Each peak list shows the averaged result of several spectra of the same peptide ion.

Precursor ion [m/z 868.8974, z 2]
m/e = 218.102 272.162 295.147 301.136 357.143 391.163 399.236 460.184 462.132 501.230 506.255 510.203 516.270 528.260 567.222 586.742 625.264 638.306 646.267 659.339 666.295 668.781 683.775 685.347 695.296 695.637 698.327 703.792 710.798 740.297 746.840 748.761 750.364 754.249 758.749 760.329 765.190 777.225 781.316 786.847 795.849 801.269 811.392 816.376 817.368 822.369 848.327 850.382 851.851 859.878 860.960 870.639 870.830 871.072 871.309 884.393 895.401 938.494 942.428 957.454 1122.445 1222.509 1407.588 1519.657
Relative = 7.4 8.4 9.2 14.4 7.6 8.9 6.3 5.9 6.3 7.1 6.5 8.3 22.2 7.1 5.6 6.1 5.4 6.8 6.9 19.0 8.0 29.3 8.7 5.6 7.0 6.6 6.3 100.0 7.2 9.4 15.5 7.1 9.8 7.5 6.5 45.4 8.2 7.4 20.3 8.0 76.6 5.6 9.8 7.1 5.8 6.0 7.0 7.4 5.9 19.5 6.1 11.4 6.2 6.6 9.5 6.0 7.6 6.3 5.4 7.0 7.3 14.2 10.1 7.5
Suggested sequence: YHHEVDPDEVNALAQ, 0.99
Elemental formula: C75H109N21O27
Order taken from the database: Y1-E4, P7-E9, N11-A12
Ions assigned: {"516.270": "y5+", "567.222": "b4+", "666.295": "b5+", "703.792": "b12++", "760.329": "b13++", "781.316": "b6+", "786.847": "b14-H2O++", "795.849": "b14++", "859.878": "precursor-H2O++", "1122.445": "b9+", "1519.657": "b13+"}

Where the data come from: The sample was taken from Zea mays. MS/MS fragmentation: CID.